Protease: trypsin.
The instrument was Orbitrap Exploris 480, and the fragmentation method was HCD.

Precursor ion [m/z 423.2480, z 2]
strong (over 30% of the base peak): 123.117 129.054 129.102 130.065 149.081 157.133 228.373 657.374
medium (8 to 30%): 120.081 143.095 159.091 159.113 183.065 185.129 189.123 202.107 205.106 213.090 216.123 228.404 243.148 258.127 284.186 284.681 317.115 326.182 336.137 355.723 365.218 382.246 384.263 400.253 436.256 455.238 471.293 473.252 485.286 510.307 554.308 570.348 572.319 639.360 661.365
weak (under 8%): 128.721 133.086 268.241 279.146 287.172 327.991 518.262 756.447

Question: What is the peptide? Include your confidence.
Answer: ALKAWSVA
Probability: 95%
Alternative assignments: -

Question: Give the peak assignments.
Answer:
- 157.133: a2
- 159.091: imm(W)
- 185.129: b2
- 189.123: y2
- 384.263: b4
- 473.252: int. KAWS
- 570.348: b5
- 639.360: b6-H2O
- 657.374: b6
- 661.365: y6
- 756.447: b7

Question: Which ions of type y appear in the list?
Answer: y2 and y6.

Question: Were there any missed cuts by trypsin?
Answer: Uncut after K3; total 1.